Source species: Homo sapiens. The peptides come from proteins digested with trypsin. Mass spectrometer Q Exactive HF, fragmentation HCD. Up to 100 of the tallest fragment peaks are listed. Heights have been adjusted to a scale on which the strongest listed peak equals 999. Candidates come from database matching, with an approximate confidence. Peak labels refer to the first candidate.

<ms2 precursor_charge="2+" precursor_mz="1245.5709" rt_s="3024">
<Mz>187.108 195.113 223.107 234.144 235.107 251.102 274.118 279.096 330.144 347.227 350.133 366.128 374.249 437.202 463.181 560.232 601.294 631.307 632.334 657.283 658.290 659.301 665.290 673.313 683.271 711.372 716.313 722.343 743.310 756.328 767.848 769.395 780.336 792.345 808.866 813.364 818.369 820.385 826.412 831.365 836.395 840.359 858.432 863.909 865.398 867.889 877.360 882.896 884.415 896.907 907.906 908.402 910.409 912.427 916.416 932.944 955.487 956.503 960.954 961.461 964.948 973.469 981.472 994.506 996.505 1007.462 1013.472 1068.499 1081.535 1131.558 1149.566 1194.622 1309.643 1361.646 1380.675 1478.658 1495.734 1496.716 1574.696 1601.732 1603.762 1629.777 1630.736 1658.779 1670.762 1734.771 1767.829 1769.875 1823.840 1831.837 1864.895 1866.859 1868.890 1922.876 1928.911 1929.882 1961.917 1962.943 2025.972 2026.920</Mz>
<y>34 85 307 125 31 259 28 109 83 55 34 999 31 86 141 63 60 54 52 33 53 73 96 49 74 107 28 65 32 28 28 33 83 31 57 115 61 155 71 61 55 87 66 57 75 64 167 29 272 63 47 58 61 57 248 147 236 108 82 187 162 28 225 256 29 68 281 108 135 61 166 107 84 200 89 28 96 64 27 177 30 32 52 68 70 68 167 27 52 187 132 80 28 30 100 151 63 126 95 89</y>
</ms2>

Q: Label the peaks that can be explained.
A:
y2	234.144
y3	347.227
y6	711.372
y7	858.432
y8	955.487
y9	1149.566
y11	1361.646
y14	1734.771
y14 2+	867.889
y15	1831.837
y15 2+	916.416
y16 2+	964.948
y17 2+	1013.472
b2	251.102
b3	366.128
b6	659.301
y9-H2O	1131.558
y15-CH4SO	1767.829
y15-CH4SO 2+	884.415
y15-NH3 2+	907.906
y16-CH4SO 2+	932.944
y17-CH4SO 2+	981.472
a2	223.107
a6	631.307
internal PPPPM(+15.99)E	665.290
internal PPM(+15.99)EPD	683.271
y15-NH3 2+ isotope	908.402

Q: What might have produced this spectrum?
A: SYDVPPPPM(+15.99)EPDH(+57.02)PFYSNISK
Probability correct: 85%

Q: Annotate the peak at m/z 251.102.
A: It is b2 at m/z 251.102: the first 2 residues (SY), charge 1+.

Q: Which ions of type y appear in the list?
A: y2, y3, y6, y7, y8, y9, y11, y14, y15, y16 and y17.

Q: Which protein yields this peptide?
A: Probable phosphoglycerate mutase 4 (PGAM4, Q8N0Y7), residues 118 to 138; the same sequence is also encoded elsewhere (other genes: 1).